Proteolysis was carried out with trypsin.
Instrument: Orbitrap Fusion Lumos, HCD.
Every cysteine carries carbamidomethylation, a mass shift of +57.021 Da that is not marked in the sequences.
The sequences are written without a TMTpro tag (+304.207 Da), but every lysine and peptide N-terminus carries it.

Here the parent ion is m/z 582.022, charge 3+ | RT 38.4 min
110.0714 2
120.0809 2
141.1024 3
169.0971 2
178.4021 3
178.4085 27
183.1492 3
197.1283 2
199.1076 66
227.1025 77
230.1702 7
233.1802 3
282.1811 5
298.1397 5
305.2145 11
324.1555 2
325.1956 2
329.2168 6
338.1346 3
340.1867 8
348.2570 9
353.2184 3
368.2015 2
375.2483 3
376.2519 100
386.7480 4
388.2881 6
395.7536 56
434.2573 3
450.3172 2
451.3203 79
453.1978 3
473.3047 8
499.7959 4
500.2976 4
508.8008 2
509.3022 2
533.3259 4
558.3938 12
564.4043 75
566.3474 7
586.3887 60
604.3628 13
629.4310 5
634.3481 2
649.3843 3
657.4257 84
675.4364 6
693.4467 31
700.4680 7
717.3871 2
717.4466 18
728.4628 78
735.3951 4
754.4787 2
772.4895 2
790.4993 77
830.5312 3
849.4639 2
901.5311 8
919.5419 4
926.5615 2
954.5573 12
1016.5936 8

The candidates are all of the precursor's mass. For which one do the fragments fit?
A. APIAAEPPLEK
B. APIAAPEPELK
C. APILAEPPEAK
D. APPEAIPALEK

B, that is, APIAAPEPELK. Series b and y, matched ions: 12 for A, 14 for B, 4 for C and 4 for D.

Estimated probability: 99%
Labelled peaks:
- y1+, 451.32
- y2+, 564.40
- y3+, 693.45
- y4+, 790.50
- y4++, 395.75
- y5+, 919.54
- y6+, 1016.59
- y6++, 508.80
- b1+, 376.25
- b2+, 473.30
- b3+, 586.39
- b4+, 657.43
- b5+, 728.46
- b7+, 954.56
- y3-H2O+, 675.44
- y4-H2O+, 772.49
- y4-H2O++, 386.75
- y5-H2O+, 901.53
- y6-H2O++, 499.80
- a1+, 348.26
- a3+, 558.39
- a4+, 629.43
- a5+, 700.47
- a7+, 926.56
- int AP-CO, 141.10
- int AP, 169.10
- int PE-CO, 199.11
- int PE, 227.10
- int PIA, 282.18
- int APE, 298.14
- int PEP, 324.16
- int PEL, 340.19
- int PIAA, 353.22
- int PEPE, 453.20
- whole tag, 305.21
- y6-H2O++ 13C, 500.30
- y6++ 13C, 509.30